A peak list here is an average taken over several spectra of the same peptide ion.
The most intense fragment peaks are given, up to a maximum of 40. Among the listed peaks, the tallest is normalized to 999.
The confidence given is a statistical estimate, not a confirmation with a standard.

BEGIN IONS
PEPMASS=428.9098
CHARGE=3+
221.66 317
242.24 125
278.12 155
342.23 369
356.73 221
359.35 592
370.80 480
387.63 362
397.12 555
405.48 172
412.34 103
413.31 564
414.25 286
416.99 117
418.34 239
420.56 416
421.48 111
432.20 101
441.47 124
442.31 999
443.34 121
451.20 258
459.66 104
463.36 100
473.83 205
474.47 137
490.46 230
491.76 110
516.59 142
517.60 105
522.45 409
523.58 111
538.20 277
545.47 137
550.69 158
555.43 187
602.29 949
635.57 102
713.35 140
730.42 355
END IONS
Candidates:
1. [iTRAQ8plex]-HIQGLPC[Carbamidomethyl]R (prob. 99%)
Molecular formula: C48[13C]7H93N18[15N]O14S | Monoisotopic mass: 1283.7075 Da | Share of listed intensity explained: 37% | From protein: Small ribosomal subunit protein uS13c (RPS13, P42732) | Location: 136-143 | Organism: Arabidopsis thaliana | Residues whose order the peaks leave open: P6-R8
Identified fragments: 442.31 = b1, 602.29 = y5, 370.80 = b4²⁺, 342.23 = b3²⁺, 730.42 = y6, 221.66 = b1²⁺, 555.43 = b2, 545.47 = y4, 443.34 = b1 13C, 432.20 = y3

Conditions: Sample from Arabidopsis thaliana. These are CID spectra. Low-resolution MS/MS; allow 0.5 m/z on fragment masses.